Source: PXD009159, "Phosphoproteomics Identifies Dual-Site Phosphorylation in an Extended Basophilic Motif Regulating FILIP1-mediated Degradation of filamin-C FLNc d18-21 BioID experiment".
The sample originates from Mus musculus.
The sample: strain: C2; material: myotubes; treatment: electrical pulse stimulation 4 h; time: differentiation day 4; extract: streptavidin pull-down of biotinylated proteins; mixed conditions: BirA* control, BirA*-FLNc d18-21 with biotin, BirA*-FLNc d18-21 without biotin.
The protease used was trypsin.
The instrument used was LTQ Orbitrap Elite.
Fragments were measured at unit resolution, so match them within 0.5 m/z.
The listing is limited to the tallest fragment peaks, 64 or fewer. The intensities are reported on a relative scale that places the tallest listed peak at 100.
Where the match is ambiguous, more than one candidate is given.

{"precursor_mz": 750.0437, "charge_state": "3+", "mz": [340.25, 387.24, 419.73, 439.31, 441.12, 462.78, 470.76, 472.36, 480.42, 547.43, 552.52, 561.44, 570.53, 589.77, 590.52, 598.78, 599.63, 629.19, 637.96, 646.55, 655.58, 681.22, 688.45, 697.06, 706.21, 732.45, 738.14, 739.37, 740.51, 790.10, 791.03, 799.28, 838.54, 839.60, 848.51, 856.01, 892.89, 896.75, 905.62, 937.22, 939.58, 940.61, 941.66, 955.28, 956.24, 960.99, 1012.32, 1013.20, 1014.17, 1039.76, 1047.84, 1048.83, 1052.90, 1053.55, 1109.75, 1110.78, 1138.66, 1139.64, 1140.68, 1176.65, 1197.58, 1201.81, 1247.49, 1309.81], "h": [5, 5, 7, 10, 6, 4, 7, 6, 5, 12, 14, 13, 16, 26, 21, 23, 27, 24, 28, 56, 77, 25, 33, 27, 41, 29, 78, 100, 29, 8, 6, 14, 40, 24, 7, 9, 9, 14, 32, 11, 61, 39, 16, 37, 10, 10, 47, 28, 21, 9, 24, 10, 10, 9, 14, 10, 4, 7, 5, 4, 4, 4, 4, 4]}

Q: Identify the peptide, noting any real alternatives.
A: ETHK[Label:13C(6)15N(2)]DDGGQYGITVSNVVGQK[Label:13C(6)15N(2)] - 0.99

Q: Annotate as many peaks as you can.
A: 419.73 = y_8++; 439.31 = y_4+; 561.44 = b_10-H2O++; 570.53 = b_10++; 589.77 = b_11-H2O++; 598.78 = b_11++; 646.55 = b_12-H2O++; 655.58 = b_12++; 697.06 = b_13-H2O++; 706.21 = b_13++; 739.37 = y_7+; 740.51 = y_7+ 13C; 790.10 = b_15-H2O++; 799.28 = b_15++; 838.54 = y_8+; 839.60 = y_8+ 13C; 848.51 = b_8+; 856.01 = b_16++; 896.75 = b_17-H2O++; 905.62 = b_17++; 939.58 = y_9+; 940.61 = y_9+ 13C; 955.28 = b_18++; 1047.84 = b_20++; 1052.90 = y_10+; 1109.75 = y_11+; 1110.78 = y_11+ 13C; 1139.64 = b_10+; 1140.68 = b_10+ 13C; 1309.81 = b_12+

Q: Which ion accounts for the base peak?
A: The ion observed at m/z 739.37 is y_7+. It represents the last 7 residues (SNVVGQK), charge 1+.

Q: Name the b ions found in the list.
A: b8, b10, b11, b12, b13, b15, b16, b17, b18 and b20.